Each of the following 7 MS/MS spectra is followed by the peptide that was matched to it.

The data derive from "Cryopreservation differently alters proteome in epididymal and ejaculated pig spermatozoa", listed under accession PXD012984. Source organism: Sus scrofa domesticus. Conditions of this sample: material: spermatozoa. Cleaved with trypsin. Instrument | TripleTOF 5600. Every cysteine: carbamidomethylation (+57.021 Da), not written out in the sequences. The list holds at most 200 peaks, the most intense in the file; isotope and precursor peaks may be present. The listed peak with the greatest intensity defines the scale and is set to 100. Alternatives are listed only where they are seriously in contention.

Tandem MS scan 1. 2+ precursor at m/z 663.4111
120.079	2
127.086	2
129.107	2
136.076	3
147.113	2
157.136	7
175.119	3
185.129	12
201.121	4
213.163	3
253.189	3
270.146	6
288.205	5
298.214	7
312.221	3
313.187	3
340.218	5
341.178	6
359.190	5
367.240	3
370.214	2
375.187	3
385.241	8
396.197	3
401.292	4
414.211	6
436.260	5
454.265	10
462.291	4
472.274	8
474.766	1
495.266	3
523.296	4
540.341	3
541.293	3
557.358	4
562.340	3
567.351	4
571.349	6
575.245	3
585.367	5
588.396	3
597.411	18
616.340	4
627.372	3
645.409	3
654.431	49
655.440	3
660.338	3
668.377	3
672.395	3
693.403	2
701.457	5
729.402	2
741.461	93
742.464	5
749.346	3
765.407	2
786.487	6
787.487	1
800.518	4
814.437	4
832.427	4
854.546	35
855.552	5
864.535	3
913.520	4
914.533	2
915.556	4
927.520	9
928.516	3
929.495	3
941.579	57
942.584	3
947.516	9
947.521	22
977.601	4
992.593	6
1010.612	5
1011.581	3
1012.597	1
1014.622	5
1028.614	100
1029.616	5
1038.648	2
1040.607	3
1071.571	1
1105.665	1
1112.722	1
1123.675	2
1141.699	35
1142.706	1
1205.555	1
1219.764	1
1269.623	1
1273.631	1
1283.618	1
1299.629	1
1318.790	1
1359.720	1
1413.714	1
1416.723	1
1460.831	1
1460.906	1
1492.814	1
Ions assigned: 175.119 = y(1) | 288.205 = y(2) | 401.292 = y(3) | 597.411 = y(5) | 654.431 = y(6) | 741.461 = y(7) | 854.546 = y(8) | 941.579 = y(9) | 1028.614 = y(10) | 1141.699 = y(11) | 571.349 = y(11) 2+ | 185.129 = b(2) | 298.214 = b(3) | 385.241 = b(4) | 472.274 = b(5) | 585.367 = b(6) | 672.395 = b(7) | 462.291 = y(9)-H2O 2+ | 1010.612 = y(10)-H2O | 1011.581 = y(10)-NH3 | 1123.675 = y(11)-H2O | 562.340 = y(11)-H2O 2+ | 367.240 = b(4)-H2O | 454.265 = b(5)-H2O | 567.351 = b(6)-H2O | 157.136 = a(2) | 375.187 = int. SSLS | 655.440 = y(6) isotope | 742.464 = y(7) isotope | 855.552 = y(8) isotope | 942.584 = y(9) isotope | 1029.616 = y(10) isotope | 1142.706 = y(11) isotope
Suggested sequence: ALLSSLSGPVLLR (confidence 0.99)
Calculated mass: 1324.8078 Da | Explained intensity: 68% | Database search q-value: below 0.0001 | Source protein: Amine oxidase (IL4I1, A0A8D0TQD1) | Precursor neutral mass: 1324.808 Da

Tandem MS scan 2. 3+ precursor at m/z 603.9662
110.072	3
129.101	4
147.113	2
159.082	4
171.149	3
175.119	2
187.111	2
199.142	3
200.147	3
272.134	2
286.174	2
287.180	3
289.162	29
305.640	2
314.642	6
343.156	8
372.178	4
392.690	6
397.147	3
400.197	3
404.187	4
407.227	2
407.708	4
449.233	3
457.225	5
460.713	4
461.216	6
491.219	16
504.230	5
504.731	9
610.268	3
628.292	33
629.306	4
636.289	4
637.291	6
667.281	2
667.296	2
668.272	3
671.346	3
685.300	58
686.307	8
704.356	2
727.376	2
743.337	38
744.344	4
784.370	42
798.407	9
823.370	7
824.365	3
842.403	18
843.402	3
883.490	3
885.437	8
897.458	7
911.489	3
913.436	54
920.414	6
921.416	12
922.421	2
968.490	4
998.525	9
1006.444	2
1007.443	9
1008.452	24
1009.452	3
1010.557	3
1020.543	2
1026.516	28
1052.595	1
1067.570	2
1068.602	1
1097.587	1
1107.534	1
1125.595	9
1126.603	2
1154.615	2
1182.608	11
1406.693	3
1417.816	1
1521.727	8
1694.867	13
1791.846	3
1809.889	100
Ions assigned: 175.119 = y(1) | 289.162 = y(2) | 404.187 = y(3) | 491.219 = y(4) | 628.292 = y(5) | 314.642 = y(5) 2+ | 685.300 = y(6) | 343.156 = y(6) 2+ | 784.370 = y(7) | 392.690 = y(7) 2+ | 897.458 = y(8) | 449.233 = y(8) 2+ | 968.490 = y(9) | 1067.570 = y(10) | 1694.867 = y(15) | 400.197 = b(3) | 743.337 = b(6) | 842.403 = b(7) | 913.436 = b(8) | 457.225 = b(8) 2+ | 1026.516 = b(9) | 1125.595 = b(10) | 1182.608 = b(11) | 1406.693 = b(13) | 1521.727 = b(14) | 272.134 = y(2)-NH3 | 610.268 = y(5)-H2O | 305.640 = y(5)-H2O 2+ | 667.296 = y(6)-H2O | 668.272 = y(6)-NH3 | 998.525 = a(9) | 1154.615 = a(11) | 1809.889 = precursor | 397.147 = int. GHSD | 110.072 = imm(H) | 686.307 = y(6) isotope | 744.344 = b(6) isotope | 843.402 = b(7) isotope | 1126.603 = b(10) isotope
Suggested sequence: DQRIDDVAIVGHSDNR (confidence 0.99)
Calculated mass: 1808.8765 Da | Explained intensity: 75% | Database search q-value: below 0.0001 | Source protein: Profilin (PFN3, K4IWU4) | Precursor neutral mass: 1808.877 Da

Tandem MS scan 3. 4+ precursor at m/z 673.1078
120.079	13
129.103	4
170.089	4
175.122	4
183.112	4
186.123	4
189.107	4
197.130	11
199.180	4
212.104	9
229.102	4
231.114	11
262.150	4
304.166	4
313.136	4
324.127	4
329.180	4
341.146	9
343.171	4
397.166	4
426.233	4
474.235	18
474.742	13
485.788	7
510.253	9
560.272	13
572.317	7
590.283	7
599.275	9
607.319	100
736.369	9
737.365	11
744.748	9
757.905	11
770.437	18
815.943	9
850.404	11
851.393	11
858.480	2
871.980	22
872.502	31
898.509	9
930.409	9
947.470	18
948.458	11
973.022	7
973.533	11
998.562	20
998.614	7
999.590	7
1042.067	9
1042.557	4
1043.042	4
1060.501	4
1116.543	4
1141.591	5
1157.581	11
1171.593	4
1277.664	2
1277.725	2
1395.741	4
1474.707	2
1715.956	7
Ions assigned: 175.122 = y(1) | 262.150 = y(2) | 607.319 = y(5) | 304.166 = y(5) 2+ | 736.369 = y(6) | 850.404 = y(7) | 947.470 = y(8) | 474.235 = y(8) 2+ | 1157.581 = y(10) | 973.022 = y(17) 2+ | 560.272 = b(5) | 1395.741 = b(13) | 871.980 = b(16) 2+ | 1042.067 = b(19) 2+ | 590.283 = y(5)-NH3 | 599.275 = b(6)-H2O | 757.905 = b(14)-H2O 2+ | 197.130 = a(2) | 186.123 = int. GK | 212.104 = int. PN | 341.146 = int. PNE | 426.233 = int. PLSQ | 120.079 = imm(F)
Suggested sequence: (pyro)-QLSFTGKPPLSQKHPIPNEPTFSR (confidence 0.90)
Calculated mass: 2688.4024 Da | Explained intensity: 51% | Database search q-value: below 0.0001 | Precursor neutral mass: 2688.402 Da

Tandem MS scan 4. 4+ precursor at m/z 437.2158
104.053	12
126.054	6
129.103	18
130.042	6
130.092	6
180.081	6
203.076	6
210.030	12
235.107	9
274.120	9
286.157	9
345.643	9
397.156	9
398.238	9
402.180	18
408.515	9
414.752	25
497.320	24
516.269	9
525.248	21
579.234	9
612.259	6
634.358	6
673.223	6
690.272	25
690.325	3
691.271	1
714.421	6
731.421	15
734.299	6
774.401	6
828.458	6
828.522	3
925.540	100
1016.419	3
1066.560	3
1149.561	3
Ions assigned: 497.320 = y(4) | 731.421 = y(6) | 414.752 = y(7) 2+ | 925.540 = y(8) | 274.120 = b(2) | 402.180 = b(3) | 690.272 = b(5) | 104.053 = imm(M) | 691.271 = b(5) isotope
Suggested sequence: LCQCQMPPPHPKPR (confidence 0.99)
Calculated mass: 1744.8324 Da | Explained intensity: 52% | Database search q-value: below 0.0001 | Precursor neutral mass: 1744.834 Da

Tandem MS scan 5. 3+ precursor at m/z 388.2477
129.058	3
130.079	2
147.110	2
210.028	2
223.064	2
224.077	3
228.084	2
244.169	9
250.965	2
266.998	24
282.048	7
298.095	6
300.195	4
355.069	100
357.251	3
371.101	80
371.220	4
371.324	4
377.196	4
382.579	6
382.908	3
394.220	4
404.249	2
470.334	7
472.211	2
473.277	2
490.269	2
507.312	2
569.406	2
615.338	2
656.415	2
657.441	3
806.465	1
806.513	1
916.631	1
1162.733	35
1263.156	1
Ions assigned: 244.169 = y(2) | 357.251 = y(3) | 470.334 = y(4) | 569.406 = y(5) | 394.220 = b(3) | 507.312 = b(4) | 377.196 = b(3)-NH3 | 490.269 = b(4)-NH3 | 382.579 = precursor-NH3 3+ | 1162.733 = precursor
Suggested sequence: KQHISVLLPK (confidence 0.90)
Calculated mass: 1161.7234 Da | Explained intensity: 22% | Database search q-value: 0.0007 | Source protein: Kelch-like protein 10 (KLHL10, A0A8D1XKD0) | Precursor neutral mass: 1161.721 Da

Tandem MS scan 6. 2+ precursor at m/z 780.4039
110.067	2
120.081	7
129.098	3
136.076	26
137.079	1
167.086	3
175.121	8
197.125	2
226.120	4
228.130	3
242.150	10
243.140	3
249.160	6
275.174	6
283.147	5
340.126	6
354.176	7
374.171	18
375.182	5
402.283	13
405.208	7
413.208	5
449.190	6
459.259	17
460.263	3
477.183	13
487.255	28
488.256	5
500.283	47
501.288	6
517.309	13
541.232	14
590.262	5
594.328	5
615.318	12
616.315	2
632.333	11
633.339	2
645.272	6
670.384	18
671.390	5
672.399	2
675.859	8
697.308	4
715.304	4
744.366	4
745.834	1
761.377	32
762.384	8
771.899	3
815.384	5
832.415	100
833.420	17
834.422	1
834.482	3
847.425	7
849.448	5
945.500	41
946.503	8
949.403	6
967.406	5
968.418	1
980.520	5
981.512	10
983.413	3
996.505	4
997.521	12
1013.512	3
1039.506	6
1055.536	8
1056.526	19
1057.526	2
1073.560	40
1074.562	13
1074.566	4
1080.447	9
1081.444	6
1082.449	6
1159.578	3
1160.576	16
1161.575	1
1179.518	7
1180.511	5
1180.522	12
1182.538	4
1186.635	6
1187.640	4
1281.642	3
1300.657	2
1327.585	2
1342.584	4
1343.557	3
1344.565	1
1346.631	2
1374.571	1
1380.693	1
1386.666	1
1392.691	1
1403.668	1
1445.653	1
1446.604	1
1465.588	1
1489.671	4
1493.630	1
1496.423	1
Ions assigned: 175.121 = y(1) | 402.283 = y(3) | 517.309 = y(4) | 632.333 = y(5) | 761.377 = y(6) | 832.415 = y(7) | 945.500 = y(8) | 1073.560 = y(9) | 1186.635 = y(10) | 374.171 = b(3) | 487.255 = b(4) | 615.318 = b(5) | 500.283 = y(4)-NH3 | 815.384 = y(7)-NH3 | 1056.526 = y(9)-NH3 | 459.259 = a(4) | 771.899 = precursor-NH3 2+ | 242.150 = int. IQ | 136.076 = imm(Y) | 137.079 = imm(Y) isotope | 460.263 = a(4) isotope | 488.256 = b(4) isotope | 501.288 = y(4)-NH3 isotope | 616.315 = b(5) isotope | 633.339 = y(5) isotope | 762.384 = y(6) isotope | 833.420 = y(7) isotope | 834.422 = y(7) 2nd isotope | 946.503 = y(8) isotope | 1057.526 = y(9)-NH3 isotope | 1074.562 = y(9) isotope | 1074.566 = y(9) isotope | 1187.640 = y(10) isotope
Suggested sequence: (pyro)-QVYIQLAEDDKVR (confidence 0.99)
Calculated mass: 1558.7991 Da | Explained intensity: 60% | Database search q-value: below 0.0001 | Precursor neutral mass: 1558.793 Da

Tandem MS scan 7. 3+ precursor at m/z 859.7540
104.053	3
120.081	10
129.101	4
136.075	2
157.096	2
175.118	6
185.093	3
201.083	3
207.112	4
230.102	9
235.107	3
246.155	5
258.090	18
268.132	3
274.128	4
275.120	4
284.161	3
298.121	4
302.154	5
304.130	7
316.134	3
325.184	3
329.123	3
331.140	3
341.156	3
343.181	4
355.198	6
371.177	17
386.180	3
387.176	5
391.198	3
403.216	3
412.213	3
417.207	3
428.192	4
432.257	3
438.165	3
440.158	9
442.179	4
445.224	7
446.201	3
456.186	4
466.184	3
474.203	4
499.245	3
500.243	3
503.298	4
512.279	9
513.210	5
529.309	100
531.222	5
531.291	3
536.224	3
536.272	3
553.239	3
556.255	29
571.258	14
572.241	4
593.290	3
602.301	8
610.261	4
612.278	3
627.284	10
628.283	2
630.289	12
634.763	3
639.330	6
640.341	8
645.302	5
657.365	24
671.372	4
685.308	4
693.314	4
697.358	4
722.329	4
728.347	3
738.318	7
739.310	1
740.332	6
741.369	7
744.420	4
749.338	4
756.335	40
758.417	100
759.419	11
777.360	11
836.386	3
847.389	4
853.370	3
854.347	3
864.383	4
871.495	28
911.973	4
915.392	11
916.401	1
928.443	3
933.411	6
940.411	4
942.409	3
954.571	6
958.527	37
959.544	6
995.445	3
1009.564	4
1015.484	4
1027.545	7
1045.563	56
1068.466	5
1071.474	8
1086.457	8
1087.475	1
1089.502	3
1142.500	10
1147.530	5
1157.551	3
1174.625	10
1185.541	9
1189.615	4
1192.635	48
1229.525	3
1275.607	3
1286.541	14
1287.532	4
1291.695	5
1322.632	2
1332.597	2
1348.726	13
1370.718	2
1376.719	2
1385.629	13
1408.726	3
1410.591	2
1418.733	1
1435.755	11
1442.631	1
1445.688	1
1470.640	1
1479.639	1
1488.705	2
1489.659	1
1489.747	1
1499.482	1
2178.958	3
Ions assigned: 175.118 = y(1) | 246.155 = y(2) | 432.257 = y(4) | 529.309 = y(5) | 657.365 = y(6) | 758.417 = y(7) | 871.495 = y(8) | 958.527 = y(9) | 1045.563 = y(10) | 1192.635 = y(11) | 1291.695 = y(12) | 1348.726 = y(13) | 1435.755 = y(14) | 201.083 = b(2) | 571.258 = b(5) | 756.335 = b(7) | 940.411 = b(9) | 1071.474 = b(10) | 1142.500 = b(11) | 1229.525 = b(12) | 1286.541 = b(13) | 1385.629 = b(14) | 512.279 = y(5)-NH3 | 640.341 = y(6)-NH3 | 1027.545 = y(10)-H2O | 1174.625 = y(11)-H2O | 1418.733 = y(14)-NH3 | 1489.747 = y(15)-NH3 | 440.158 = b(4)-H2O | 553.239 = b(5)-H2O | 610.261 = b(6)-H2O | 738.318 = b(7)-H2O | 739.310 = b(7)-NH3 | 129.101 = int. GV-CO | 157.096 = int. GV | 185.093 = int. PS | 207.112 = int. FS-CO | 235.107 = int. FS | 258.090 = int. PC | 284.161 = int. PSV | 298.121 = int. PSM-H2O | 316.134 = int. PSM | 355.198 = int. PSVA | 371.177 = int. PCL | 391.198 = int. SGVF | 474.203 = int. PSMAS | 531.222 = int. PSMASG | 556.255 = int. PCLGQ | 104.053 = imm(M) | 120.081 = imm(F) | 759.419 = y(7) isotope
Suggested sequence: EAPCLGQPSMASGVFSSLTQPSVAR (confidence 0.99)
Calculated mass: 2576.2363 Da | Explained intensity: 67% | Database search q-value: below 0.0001 | Precursor neutral mass: 2576.240 Da